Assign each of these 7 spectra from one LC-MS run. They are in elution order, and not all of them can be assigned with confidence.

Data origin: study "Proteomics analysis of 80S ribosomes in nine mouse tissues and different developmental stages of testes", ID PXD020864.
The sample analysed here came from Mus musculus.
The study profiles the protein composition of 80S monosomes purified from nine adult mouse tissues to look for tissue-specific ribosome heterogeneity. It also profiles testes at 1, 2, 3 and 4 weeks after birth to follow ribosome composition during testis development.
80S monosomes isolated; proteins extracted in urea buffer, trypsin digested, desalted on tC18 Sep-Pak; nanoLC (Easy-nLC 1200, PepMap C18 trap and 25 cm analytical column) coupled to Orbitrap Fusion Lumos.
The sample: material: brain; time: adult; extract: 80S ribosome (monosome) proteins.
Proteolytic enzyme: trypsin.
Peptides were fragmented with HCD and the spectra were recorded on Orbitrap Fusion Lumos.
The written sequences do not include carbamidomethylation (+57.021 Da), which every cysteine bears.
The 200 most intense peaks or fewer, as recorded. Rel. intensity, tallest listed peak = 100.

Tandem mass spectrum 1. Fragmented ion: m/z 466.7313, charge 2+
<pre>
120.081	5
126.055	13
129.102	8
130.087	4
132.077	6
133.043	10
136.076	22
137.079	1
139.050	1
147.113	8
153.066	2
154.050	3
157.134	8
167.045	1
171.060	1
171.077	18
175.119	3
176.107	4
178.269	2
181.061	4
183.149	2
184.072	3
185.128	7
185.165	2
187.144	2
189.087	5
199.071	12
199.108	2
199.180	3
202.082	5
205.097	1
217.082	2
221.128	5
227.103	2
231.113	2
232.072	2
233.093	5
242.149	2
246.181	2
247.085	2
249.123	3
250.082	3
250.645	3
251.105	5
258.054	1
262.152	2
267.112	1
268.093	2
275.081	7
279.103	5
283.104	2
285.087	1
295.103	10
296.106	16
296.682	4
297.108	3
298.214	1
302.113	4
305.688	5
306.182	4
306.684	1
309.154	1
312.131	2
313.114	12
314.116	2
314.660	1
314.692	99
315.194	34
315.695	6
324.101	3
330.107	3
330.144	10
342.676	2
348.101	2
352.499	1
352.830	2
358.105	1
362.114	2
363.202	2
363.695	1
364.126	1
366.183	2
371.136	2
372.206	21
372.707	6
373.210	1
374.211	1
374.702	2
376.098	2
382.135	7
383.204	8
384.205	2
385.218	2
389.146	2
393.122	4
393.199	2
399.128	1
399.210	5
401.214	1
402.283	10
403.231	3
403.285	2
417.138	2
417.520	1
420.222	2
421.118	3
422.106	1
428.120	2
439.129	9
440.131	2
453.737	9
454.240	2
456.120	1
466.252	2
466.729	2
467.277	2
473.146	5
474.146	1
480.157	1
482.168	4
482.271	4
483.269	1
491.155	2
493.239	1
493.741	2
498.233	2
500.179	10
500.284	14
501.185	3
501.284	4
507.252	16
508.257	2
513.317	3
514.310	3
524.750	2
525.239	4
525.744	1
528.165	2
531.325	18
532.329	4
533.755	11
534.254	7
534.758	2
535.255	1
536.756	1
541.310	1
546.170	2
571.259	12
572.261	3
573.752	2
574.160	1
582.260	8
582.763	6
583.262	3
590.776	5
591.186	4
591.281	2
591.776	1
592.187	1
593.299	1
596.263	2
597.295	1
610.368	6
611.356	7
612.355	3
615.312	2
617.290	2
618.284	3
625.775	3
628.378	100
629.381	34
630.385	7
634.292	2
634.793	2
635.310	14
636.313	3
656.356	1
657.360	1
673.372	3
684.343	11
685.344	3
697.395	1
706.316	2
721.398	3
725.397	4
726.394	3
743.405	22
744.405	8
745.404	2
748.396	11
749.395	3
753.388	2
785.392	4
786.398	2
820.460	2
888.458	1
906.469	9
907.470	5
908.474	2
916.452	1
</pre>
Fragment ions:
immonium F: 120.081
y1+: 175.119
a2+: 221.128
b2-H2O+: 231.113
b2+: 249.123
y2+: 262.152
y6++: 342.676
y7++: 393.199
y3+: 399.210
y5+: 571.259
y5+ M+1: 572.261
y6+: 684.343
y6+ M+1: 685.344
y7+: 785.392
y7+ M+1: 786.398
First choice: FTIGDHSR
Match probability: 0.90
Chemical formula: C40H61N13O13
Theoretical neutral mass: 931.4512 Da
Likely co-fragmented peptide: ESNCYDPERVK, charge 3, m/z 466.21; its peaks: y1+ 147.113, b2+ 217.082, y2+ 246.181, y3+ 402.283, b4+ 491.155, y4+ 531.325, y5+ 628.378, y6+ 743.405, y7+ 906.469

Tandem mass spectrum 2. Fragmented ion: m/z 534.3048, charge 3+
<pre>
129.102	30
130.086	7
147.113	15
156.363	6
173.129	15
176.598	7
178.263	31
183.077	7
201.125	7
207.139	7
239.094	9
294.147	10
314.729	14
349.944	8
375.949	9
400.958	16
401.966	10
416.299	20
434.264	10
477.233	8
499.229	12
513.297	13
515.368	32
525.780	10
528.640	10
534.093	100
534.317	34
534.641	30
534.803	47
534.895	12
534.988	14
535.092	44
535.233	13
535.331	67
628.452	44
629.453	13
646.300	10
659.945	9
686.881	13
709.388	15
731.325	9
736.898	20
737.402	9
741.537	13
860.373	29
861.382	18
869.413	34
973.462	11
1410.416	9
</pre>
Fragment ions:
y1-H2O+: 129.102
y1-NH3+: 130.086
y1+: 147.113
y5++: 314.729
y3+: 416.299
y4+: 515.368
y5+: 628.452
y5+ M+1: 629.453
y6+: 741.537
b8+: 860.373
b8+ M+1: 861.382
b9+: 973.462
First choice: KTSGNQDEILVIRK
Match probability: 0.99
Chemical formula: C68H121N21O23
Theoretical neutral mass: 1599.8944 Da

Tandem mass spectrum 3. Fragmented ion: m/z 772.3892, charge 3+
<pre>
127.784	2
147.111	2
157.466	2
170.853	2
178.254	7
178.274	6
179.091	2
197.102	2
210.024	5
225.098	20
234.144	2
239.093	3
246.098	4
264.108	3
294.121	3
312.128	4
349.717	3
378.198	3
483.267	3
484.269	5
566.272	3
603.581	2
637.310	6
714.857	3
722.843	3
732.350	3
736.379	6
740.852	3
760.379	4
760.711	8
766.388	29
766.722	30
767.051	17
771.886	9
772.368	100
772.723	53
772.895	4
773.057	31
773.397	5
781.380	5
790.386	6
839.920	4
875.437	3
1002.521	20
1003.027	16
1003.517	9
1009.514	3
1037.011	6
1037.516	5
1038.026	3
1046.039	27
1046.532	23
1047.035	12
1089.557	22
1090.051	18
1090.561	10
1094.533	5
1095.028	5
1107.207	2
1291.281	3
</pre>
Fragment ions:
y1+: 147.111
a2+: 197.102
b2+: 225.098
y2+: 234.144
b3-H2O+: 294.121
b3+: 312.128
y4+: 378.198
y6+: 566.272
y7+: 637.310
b16-NH3++: 732.350
y8+: 736.379
b16++: 740.852
precursor-H2O+++: 766.388
precursor-H2O+++ M+1: 766.722
precursor-H2O+++ M+2: 767.051
b17-H2O++: 781.380
b17++: 790.386
b18++: 839.920
b19++: 875.437
y22++: 1002.521
y22++ M+1: 1003.027
y11+: 1009.514
y23-H2O++: 1037.011
y23-H2O++ M+1: 1037.516
y23-H2O++ M+2: 1038.026
y23++: 1046.039
y23++ M+1: 1046.532
y23++ M+2: 1047.035
y24++: 1089.557
y24++ M+1: 1090.051
y24++ M+2: 1090.561
First choice: HSSPVGRPSVGSASSSVVASTSGSK
Match probability: 0.90
Chemical formula: C94H159N31O37
Theoretical neutral mass: 2314.1513 Da

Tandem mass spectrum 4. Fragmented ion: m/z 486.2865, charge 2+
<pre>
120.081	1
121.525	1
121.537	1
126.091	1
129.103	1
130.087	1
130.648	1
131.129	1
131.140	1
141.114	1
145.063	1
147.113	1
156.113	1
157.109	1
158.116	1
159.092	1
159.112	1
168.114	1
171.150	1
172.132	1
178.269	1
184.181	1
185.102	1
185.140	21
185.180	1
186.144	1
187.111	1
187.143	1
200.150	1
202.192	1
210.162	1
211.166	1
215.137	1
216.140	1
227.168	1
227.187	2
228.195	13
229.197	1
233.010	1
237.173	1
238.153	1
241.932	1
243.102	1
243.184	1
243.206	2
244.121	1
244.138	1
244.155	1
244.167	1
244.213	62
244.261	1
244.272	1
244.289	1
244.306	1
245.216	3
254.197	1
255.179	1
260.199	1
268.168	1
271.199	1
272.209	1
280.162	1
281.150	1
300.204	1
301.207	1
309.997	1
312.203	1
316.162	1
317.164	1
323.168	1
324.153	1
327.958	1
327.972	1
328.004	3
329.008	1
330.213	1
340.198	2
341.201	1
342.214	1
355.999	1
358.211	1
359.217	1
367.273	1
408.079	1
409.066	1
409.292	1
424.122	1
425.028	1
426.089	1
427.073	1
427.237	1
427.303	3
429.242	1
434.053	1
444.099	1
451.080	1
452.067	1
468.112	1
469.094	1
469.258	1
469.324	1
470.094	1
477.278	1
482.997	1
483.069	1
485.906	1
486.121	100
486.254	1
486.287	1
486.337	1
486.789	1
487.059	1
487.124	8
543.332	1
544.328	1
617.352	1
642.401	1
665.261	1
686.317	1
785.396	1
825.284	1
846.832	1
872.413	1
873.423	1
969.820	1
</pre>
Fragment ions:
y1-H2O+: 129.103
y1-NH3+: 130.087
b2+: 145.063
y1+: 147.113
immonium W: 159.092
y2+: 260.199
b5+: 429.242
precursor-H2O++: 477.278
precursor++: 486.287
precursor++ M+1: 486.789
y4+: 543.332
y5+: 642.401
First choice: GSGKVPWLK
Match probability: 0.60

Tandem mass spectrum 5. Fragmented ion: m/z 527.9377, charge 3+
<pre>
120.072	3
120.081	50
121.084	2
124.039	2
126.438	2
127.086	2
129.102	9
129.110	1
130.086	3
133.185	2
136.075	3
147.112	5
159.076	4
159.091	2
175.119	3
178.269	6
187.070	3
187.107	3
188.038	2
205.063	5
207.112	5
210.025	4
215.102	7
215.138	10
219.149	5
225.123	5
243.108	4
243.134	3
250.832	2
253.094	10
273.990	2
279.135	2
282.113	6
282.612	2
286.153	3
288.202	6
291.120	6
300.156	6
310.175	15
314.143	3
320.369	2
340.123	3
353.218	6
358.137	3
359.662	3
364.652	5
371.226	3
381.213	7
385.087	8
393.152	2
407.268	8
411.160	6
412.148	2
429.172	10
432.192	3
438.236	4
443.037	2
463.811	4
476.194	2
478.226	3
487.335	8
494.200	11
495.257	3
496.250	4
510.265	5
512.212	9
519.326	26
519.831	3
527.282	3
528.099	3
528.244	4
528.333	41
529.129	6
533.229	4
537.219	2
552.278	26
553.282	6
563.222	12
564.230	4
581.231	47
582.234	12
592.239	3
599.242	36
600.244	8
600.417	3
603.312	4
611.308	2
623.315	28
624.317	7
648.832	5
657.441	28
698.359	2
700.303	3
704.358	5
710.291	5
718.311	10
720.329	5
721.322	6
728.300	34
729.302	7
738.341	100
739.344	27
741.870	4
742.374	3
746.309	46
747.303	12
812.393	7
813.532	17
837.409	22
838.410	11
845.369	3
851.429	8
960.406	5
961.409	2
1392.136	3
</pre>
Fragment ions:
immonium F: 120.081
immonium F M+1: 121.084
immonium W: 159.091
y1+: 175.119
b2+: 286.153
y4+: 510.265
y5+: 611.308
y11++: 648.832
y6+: 698.359
b12++: 704.358
y12++: 741.870
y12++ M+1: 742.374
y7+: 812.393
First choice: VWKNEINSTSTFR
Match probability: 0.90
Chemical formula: C70H108N20O22
Theoretical neutral mass: 1580.7947 Da
Likely co-fragmented peptide: ELGVGLALRK, charge 2, m/z 528.33; its peaks: y1+ 147.112, b2+ 243.134, b3+ 300.156, y4+ 487.335, y5+ 600.417, y6+ 657.441, y8+ 813.532

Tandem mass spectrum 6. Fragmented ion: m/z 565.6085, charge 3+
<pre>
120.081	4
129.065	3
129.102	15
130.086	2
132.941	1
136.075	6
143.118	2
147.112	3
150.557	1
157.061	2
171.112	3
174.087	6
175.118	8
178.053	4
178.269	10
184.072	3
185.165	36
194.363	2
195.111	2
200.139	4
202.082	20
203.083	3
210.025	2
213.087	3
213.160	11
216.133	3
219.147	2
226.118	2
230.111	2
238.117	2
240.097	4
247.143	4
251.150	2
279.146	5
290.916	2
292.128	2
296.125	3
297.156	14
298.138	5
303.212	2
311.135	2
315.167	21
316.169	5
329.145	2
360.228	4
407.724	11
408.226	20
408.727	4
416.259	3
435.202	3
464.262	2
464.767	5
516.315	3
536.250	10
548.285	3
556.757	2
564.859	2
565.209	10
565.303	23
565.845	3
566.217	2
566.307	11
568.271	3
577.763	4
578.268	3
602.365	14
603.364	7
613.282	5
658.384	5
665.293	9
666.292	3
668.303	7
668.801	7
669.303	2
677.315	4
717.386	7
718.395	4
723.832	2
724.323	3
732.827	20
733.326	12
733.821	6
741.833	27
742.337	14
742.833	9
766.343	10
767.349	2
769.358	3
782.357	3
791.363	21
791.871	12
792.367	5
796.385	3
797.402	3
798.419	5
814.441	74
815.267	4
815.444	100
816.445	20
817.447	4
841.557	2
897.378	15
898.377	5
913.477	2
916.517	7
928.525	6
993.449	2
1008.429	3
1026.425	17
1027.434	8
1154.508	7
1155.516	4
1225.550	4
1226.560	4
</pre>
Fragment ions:
y1+: 175.118
a2+: 185.165
b2+: 213.160
internal-EQA-H2O: 311.135
internal-EQA: 329.145
y3+: 435.202
y4+: 536.250
y9++: 577.763
y9++ M+1: 578.268
y10++: 613.282
y5+: 665.293
y5+ M+1: 666.292
y11-H2O++: 668.303
y11-H2O++ M+1: 668.801
y11-H2O++ M+2: 669.303
y11++: 677.315
y12-H2O++: 732.827
y12-H2O++ M+1: 733.326
y12-H2O++ M+2: 733.821
y12++: 741.833
y12++ M+1: 742.337
y12++ M+2: 742.833
y6+: 766.343
y6+ M+1: 767.349
y13-H2O++: 782.357
y13++: 791.363
y13++ M+1: 791.871
y13++ M+2: 792.367
y7+: 897.378
y7+ M+1: 898.377
y8+: 1026.425
y8+ M+1: 1027.434
y9+: 1154.508
y9+ M+1: 1155.516
y10+: 1225.550
y10+ M+1: 1226.560
First choice: IVEQAKEMTETMER
Match probability: 0.99
Chemical formula: C69H119N19O26S2
Theoretical neutral mass: 1693.8015 Da
Likely co-fragmented peptide: NSLPDSVQIR, charge 2, m/z 564.80; its peaks: b2+ 202.082, b3+ 315.167, y3+ 416.259, y5+ 602.365, y6+ 717.386, y7+ 814.441

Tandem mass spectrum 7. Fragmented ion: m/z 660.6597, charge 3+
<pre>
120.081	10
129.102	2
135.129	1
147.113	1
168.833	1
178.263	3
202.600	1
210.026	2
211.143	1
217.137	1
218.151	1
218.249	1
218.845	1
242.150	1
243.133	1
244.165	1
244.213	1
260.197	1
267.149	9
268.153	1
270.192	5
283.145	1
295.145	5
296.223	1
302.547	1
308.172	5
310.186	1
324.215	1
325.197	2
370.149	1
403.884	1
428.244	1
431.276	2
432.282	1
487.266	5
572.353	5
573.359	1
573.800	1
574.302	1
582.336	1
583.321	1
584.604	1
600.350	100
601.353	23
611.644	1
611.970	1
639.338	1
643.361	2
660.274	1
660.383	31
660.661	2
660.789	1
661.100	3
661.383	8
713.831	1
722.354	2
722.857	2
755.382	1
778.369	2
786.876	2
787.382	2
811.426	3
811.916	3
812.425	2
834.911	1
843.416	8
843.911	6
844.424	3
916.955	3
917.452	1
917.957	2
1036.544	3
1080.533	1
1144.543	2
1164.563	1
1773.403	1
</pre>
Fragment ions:
immonium F: 120.081
y1-H2O+: 129.102
y1+: 147.113
y2+: 260.197
a2+: 267.149
a2+ M+1: 268.153
b2+: 295.145
precursor+++: 660.661
y12++: 722.354
y12++ M+1: 722.857
y13-NH3++: 778.369
y13++: 786.876
y13++ M+1: 787.382
y14-NH3++: 834.911
y14++: 843.416
y14++ M+1: 843.911
y15++: 916.955
y15++ M+1: 917.452
y15++ M+2: 917.957
y9+: 1144.543
First choice: FFLENGKHDEAWM(ox)VLK
Match probability: 0.90
Chemical formula: C92H134N22O25S
Theoretical neutral mass: 1978.9611 Da